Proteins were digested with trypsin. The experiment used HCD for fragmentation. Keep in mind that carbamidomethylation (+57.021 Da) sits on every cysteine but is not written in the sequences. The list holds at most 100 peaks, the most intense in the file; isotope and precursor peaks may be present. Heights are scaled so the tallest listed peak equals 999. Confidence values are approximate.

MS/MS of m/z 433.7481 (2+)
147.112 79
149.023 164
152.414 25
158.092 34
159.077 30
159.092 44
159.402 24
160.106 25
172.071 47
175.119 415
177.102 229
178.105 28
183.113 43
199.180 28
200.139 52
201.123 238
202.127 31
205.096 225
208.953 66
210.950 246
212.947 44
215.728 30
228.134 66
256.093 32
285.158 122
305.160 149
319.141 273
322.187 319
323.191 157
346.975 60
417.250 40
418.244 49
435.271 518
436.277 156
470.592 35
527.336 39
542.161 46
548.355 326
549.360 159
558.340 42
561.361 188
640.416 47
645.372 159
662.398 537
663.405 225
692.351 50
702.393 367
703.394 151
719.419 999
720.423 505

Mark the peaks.
175.119	y1
322.187	y2
548.355	y4
662.398	y5
719.419	y6
205.096	b2
319.141	b3
158.092	y1-NH3
305.160	y2-NH3
418.244	y3-NH3
645.372	y5-NH3
702.393	y6-NH3
177.102	a2
172.071	int. GN
200.139	int. NL-CO
228.134	int. NL
285.158	int. GNL
178.105	a2 isotope
323.191	y2 isotope
549.360	y4 isotope
663.405	y5 isotope
703.394	y6-NH3 isotope
720.423	y6 isotope

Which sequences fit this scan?
FGNLIFR - 99%

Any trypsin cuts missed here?
Zero missed sites.

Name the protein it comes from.
Succinyl-CoA--3-ketoacid-CoA transferase (B9G79_08665, A0A1Z3N834, Bdellovibrio bacteriovorus), residues 163 to 169.

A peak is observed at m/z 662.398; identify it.
The annotation at m/z 662.398 is y5, which stands for the last 5 residues (NLIFR), charge 1+.

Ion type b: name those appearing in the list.
b2 and b3.